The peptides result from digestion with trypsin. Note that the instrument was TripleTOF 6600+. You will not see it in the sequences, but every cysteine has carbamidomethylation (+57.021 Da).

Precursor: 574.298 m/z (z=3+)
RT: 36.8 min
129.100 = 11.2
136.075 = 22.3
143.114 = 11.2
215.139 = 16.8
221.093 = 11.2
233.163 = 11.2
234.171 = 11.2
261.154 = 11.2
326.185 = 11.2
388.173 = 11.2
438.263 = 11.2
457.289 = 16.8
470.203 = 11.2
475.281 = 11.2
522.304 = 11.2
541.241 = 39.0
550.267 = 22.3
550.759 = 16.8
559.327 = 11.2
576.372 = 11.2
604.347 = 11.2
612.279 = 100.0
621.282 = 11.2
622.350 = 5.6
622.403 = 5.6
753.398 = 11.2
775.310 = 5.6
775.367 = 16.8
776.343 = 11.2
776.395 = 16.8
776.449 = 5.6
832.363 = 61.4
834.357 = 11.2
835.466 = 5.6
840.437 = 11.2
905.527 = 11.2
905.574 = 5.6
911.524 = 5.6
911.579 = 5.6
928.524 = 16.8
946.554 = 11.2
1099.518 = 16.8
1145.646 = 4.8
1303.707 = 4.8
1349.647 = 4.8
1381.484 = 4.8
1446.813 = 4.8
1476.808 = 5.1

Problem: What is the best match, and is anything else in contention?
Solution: LFTLFPGLGYAACYK
Assignment confidence: very high
Runners-up: nothing close

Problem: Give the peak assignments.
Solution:
129.10 → y1-H2O
136.08 → Y immonium
215.14 → internal TL
221.09 → internal GY
233.16 → a2
388.17 → y6²⁺
457.29 → b4-H2O
470.20 → y3
541.24 → y4
550.27 → y10²⁺
604.35 → b5-H2O
612.28 → y5
622.35 → b5
776.45 → b7
832.36 → y7
928.52 → b9-H2O
946.55 → b9
1099.52 → y10